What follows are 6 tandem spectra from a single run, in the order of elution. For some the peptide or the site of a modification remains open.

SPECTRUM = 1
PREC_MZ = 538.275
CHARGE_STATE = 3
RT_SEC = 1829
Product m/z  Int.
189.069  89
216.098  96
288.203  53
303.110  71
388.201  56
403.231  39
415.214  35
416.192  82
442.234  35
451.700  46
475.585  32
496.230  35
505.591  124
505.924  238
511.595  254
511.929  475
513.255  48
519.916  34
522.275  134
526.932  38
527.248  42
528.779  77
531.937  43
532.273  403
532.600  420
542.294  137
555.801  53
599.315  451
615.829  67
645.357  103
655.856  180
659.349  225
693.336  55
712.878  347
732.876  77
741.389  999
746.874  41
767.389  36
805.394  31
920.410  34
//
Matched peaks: 555.80 = y9++, 599.32 = y10++ +S, 655.86 = y11++ +L, 712.88 = y12++ +N, 475.59 = y12+++, 741.39 = y13++ +G, 189.07 = b2 +MG, 303.11 = b3 +N, 416.19 = b4 +L, 732.88 = y13-NH3++, 388.20 = a4, 532.27 = precursor-H2O+++, 532.60 = precursor-NH3+++
Best candidate: MGNLSEVEHLAREK, highly likely, 90%
Elemental formula: C67H113N21O23S
Explained intensity: 56%
Observed mass: 1611.803 Da

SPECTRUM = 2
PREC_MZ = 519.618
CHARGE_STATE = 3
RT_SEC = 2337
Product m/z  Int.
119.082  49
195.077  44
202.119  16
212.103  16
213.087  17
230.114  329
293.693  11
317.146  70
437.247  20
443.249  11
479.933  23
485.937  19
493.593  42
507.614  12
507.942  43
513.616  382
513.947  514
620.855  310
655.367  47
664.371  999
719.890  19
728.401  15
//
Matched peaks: 293.69 = y5++, 620.86 = y11++, 664.37 = y12++ +S, 443.25 = y12+++, 728.40 = y13++ +Q, 485.94 = y13+++, 230.11 = b2 +TQ, 317.15 = b3 +S, 655.37 = y12-H2O++, 719.89 = y13-NH3++, 212.10 = b2-H2O, 213.09 = b2-NH3, 202.12 = a2, 513.62 = precursor-H2O+++, 513.95 = precursor-NH3+++
Best candidate: TQSPESLLDIAARR, highly likely, 90%
Elemental formula: C65H113N21O23
Explained intensity: 92%
Observed mass: 1555.832 Da

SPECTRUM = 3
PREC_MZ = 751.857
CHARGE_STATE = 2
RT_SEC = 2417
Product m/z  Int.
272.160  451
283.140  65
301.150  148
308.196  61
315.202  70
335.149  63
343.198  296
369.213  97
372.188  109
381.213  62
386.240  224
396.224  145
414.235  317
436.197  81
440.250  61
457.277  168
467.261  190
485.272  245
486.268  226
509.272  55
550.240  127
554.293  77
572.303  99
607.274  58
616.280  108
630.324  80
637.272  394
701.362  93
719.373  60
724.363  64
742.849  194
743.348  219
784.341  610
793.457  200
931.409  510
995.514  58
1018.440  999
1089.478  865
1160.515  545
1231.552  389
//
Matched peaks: 335.15 = y2 +C(+57.02)R, 436.20 = y3 +T, 550.24 = y4 +N, 637.27 = y5 +S, 784.34 = y6 +F, 931.41 = y7 +F, 1018.44 = y8 +S, 1089.48 = y9 +A, 1160.52 = y10 +A, 1231.55 = y11 +A, 616.28 = y11++, 272.16 = b3 +TGI, 343.20 = b4 +A, 414.24 = b5 +A, 485.27 = b6 +A, 572.30 = b7 +S, 719.37 = b8 +F, 607.27 = y11-H2O++, 396.22 = b5-H2O, 467.26 = b6-H2O, 554.29 = b7-H2O, 701.36 = b8-H2O, 315.20 = a4, 386.24 = a5, 457.28 = a6, 742.85 = precursor-H2O++, 743.35 = precursor-NH3++, 301.15 = AAAS internal
Best candidate: TGIAAASFFSNTC(+57.02)R, almost certain, 99%
Elemental formula: C64H99N19O21S
Explained intensity: 87%
Observed mass: 1501.699 Da

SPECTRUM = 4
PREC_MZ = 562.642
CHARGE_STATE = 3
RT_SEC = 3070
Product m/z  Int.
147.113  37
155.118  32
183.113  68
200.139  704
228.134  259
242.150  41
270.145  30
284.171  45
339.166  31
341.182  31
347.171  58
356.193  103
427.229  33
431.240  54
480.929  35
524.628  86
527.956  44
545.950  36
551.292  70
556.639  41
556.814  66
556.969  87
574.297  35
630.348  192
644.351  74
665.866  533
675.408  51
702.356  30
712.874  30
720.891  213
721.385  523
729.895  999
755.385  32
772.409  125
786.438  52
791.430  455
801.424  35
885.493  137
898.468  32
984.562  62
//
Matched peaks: 147.11 = y1 +K, 284.17 = y2 +H, 431.24 = y3 +F, 644.35 = y5 +NV, 772.41 = y6 +Q, 885.49 = y7 +L, 984.56 = y8 +V, 556.81 = y9++ +Q, 630.35 = y10++ +F, 665.87 = y11++ +A, 729.90 = y12++ +Q, 786.44 = y13++ +L, 524.63 = y13+++, 228.13 = b2 +NL, 356.19 = b3 +Q, 427.23 = b4 +A, 574.30 = b5 +F, 702.36 = b6 +Q, 801.42 = b7 +V, 755.39 = y6-NH3, 721.39 = y12-NH3++, 339.17 = b3-NH3, 200.14 = a2, 556.64 = precursor-H2O+++, 556.97 = precursor-NH3+++, 242.15 = LQ internal, 347.17 = QAF internal
Best candidate: NLQAFQVLQNVFHK, almost certain, 99%
Elemental formula: C78H120N22O20
Explained intensity: 80%
Observed mass: 1684.904 Da

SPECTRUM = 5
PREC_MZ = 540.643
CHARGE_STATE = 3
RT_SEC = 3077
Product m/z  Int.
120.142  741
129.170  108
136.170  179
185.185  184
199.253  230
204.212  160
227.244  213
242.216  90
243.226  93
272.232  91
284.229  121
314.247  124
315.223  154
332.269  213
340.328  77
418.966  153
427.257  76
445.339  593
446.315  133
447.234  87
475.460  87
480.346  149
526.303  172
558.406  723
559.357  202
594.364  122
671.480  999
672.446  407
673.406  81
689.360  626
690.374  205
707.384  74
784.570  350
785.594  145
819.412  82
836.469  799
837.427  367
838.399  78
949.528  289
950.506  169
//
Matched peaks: no ion series assigned
Best candidate: NKPADYFILILQGK, about even, 60%
Observed mass: 1618.907 Da

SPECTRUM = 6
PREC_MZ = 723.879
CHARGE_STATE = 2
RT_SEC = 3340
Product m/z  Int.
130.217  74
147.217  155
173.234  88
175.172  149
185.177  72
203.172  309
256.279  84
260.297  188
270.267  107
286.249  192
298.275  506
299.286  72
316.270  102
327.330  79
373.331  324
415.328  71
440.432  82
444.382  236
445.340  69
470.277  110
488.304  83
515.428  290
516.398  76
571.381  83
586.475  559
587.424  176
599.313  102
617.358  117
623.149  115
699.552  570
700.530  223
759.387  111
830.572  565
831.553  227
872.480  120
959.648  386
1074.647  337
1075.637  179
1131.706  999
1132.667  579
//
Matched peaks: no ion series assigned
Best candidate: DSLGDEMLAAALLK, about even, 60%
Observed mass: 1445.743 Da

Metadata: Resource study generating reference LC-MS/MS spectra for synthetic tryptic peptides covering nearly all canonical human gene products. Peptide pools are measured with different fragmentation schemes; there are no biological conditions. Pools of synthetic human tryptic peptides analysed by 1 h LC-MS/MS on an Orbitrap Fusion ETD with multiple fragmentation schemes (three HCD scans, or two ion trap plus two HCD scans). Sample details: run type: standard. Spectra were acquired by HCD fragmentation. No biological sample was used; the peptides were synthesised.